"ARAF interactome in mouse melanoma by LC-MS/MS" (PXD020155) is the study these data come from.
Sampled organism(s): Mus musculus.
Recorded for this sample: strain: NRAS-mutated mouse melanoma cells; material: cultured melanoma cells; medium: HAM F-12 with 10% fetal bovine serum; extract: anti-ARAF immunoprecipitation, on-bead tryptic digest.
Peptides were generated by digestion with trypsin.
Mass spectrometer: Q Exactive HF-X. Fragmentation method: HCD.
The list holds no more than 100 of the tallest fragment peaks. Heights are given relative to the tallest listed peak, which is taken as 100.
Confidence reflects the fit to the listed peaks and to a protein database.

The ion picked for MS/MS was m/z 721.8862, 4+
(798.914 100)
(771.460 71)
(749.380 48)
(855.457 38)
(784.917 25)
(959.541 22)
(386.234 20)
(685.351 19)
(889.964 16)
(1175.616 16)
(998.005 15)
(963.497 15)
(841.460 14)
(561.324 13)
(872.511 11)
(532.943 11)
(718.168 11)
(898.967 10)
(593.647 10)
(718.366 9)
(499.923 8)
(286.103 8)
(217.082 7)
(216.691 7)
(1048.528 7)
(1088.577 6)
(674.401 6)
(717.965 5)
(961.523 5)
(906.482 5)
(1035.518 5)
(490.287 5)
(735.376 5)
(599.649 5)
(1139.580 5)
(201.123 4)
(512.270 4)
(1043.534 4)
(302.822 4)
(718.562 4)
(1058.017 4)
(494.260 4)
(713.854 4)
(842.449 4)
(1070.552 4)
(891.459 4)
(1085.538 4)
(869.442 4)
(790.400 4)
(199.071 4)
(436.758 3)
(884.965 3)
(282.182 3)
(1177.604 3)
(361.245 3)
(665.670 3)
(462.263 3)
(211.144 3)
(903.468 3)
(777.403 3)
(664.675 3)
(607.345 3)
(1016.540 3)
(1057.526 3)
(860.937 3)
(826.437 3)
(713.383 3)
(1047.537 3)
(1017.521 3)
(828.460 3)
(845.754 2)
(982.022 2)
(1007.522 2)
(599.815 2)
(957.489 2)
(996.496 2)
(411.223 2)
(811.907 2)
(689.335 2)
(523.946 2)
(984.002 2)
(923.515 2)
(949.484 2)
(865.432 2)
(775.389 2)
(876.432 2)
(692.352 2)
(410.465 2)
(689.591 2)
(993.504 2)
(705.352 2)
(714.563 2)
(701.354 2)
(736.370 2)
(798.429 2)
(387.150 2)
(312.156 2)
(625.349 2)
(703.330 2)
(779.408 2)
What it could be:
#1 RVETSQHFRIDGAVISESTPIAETIK [0.99]
Modifications: none
Theoretical neutral mass: 2883.5090 Da
Matched intensity: 66%
Backbone bonds with an ion: 14 of 25
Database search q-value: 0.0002
Measured neutral mass: 2883.516 Da
Order taken from the database: R1-Q6, H7-D11, T24-K26
Labelled peaks:
y3 +TIK: 361.25
y4 +E: 490.29
y5 +A: 561.32
y6 +I: 674.40
y7 +P: 771.46
y7^2: 386.23
y8 +T: 872.51
y8^2: 436.76
y9 +S: 959.54
y10 +E: 1088.58
y11 +S: 1175.62
b6: 701.35
b11^2: 685.35
b12^2 +G: 713.85
b13^2 +A: 749.38
b13^3: 499.92
b14^2 +V: 798.91
b14^3: 532.94
b15^2 +I: 855.46
b16^2 +S: 898.97
b16^3: 599.65
b17^2 +E: 963.50
b19^2 +ST: 1057.53
b19^3: 705.35
b14-NH3^2: 790.40
b16-H2O^2: 889.96
b18-H2O^2: 998.01
b19-H2O^2: 1048.53
internal SE-H2O: 199.07
internal IS: 201.12
internal PI: 211.14
internal SE: 217.08
internal PIA: 282.18
internal PIAE: 411.22
internal PIAET: 512.27